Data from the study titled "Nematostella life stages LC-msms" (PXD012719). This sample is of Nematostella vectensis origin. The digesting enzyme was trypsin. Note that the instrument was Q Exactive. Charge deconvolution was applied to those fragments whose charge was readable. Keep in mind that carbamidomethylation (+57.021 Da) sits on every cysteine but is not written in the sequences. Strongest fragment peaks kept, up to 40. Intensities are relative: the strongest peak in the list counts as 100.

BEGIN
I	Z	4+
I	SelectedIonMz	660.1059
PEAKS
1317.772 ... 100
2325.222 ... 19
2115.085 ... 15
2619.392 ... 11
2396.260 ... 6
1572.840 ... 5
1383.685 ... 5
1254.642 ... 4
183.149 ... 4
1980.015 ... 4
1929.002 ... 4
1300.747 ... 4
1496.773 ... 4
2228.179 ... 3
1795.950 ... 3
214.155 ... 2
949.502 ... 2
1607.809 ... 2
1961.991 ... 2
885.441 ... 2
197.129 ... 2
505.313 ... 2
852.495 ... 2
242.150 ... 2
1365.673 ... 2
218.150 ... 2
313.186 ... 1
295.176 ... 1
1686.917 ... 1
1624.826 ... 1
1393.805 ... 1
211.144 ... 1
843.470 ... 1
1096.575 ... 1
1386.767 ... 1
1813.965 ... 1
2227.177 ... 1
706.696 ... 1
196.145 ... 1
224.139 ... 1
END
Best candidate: QLAPIWDQLGEKYKDHADIVVAK - 99%
PTMs: none; Chemical formula: C121H189N31O35; Monoisotopic mass: 2636.3962 Da; Share of listed intensity explained: 32%; Backbone bonds with an ion: 11 of 22; Source protein: Protein disulfide-isomerase (NEMVEDRAFT_v1g118540, A7SHH5)
Peak labels:
| m/z | ion |
|---|---|
| 214.155 | a2 |
| 218.150 | y2 |
| 224.139 | b2-H2O |
| 242.150 | b2 |
| 295.176 | b3-H2O |
| 313.186 | b3 |
| 505.313 | b5-H2O |
| 843.470 | y15^2 |
| 852.495 | y8 |
| 949.502 | y9-H2O |
| 1386.767 | y12 |
| 1572.840 | y14 |
| 1795.950 | y16-H2O |
| 1813.965 | y16 |
| 1929.002 | y17 |
| 2115.085 | y18 |
| 2228.179 | y19 |
| 2325.222 | y20 |
| 2396.260 | y21 |